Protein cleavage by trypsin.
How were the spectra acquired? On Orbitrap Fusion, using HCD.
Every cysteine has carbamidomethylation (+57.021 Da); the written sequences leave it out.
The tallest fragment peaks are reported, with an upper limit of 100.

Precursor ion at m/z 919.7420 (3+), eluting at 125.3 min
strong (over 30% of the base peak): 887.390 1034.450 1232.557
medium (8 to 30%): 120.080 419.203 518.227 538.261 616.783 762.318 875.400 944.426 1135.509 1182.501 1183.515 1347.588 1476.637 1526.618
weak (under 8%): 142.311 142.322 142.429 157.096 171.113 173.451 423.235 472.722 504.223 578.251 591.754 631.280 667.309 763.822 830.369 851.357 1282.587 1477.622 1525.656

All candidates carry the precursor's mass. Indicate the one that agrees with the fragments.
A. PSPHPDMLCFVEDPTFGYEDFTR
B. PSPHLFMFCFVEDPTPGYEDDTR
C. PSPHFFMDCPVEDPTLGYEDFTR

A, which is PSPHPDMLCFVEDPTFGYEDFTR.

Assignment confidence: 90%
Interpreted peaks: 120.080 (imm. F) | 157.096 (a2) | 419.203 (b4) | 423.235 (y3) | 518.227 (b9^2) | 538.261 (y4) | 591.754 (b10^2) | 616.783 (y10^2) | 631.280 (b6) | 667.309 (y5) | 762.318 (b7) | 830.369 (y6) | 875.400 (b8) | 887.390 (y7) | 1034.450 (y8) | 1135.509 (y9) | 1182.501 (b10) | 1232.557 (y10) | 1347.588 (y11) | 1476.637 (y12) | 1525.656 (b13)